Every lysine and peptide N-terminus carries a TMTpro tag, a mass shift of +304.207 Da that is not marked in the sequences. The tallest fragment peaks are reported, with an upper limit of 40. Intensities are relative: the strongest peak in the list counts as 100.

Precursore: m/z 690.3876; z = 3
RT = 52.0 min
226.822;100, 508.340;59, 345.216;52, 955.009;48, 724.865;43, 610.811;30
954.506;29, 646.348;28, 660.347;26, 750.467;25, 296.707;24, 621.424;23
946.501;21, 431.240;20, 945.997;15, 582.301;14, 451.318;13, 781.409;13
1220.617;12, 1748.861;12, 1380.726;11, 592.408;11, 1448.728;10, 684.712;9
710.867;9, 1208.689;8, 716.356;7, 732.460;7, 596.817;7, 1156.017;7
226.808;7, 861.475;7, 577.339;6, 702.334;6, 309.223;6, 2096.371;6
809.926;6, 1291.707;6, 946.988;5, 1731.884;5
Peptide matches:
- LRN(+0.98)GDTSNGVELGK (prob. 0.98)
Chemical formula: C75[13C]14H151N21[15N]4O30
Theoretical neutral mass: 2068.1410 Da
Precursor error: -0.0 ppm
Cleavages seen: 8 of 13
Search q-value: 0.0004
Observed mass: 2068.141 Da
What each peak is:
226.822;100 <?>, 508.340;59 <y2>, 345.216;52 <b3++>, 955.009;48 <?>, 724.865;43 <b11++>, 610.811;30 <b9++>
954.506;29 <?>, 646.348;28 <?>, 660.347;26 <b10++>, 750.467;25 <y4>, 296.707;24 <?>, 621.424;23 <y3>
946.501;21 <?>, 431.240;20 <b5++>, 945.997;15 <?>, 582.301;14 <b8++>, 451.318;13 <y1>, 781.409;13 <b12++>
1220.617;12 <b9>, 1748.861;12 <?>, 1380.726;11 <y11>, 592.408;11 <?>, 1448.728;10 <b11>, 684.712;9 <p-NH3+++>
710.867;9 <?>, 1208.689;8 <?>, 716.356;7 <b11-NH3++>, 732.460;7 <y4-H2O>, 596.817;7 <?>, 1156.017;7 <?>
226.808;7 <?>, 861.475;7 <b5>, 577.339;6 <?>, 702.334;6 <?>, 309.223;6 <?>, 2096.371;6 <?>
809.926;6 <b13++>, 1291.707;6 <?>, 946.988;5 <?>, 1731.884;5 <?>

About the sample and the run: Digestion was done with trypsin. Measured on Orbitrap Fusion Lumos.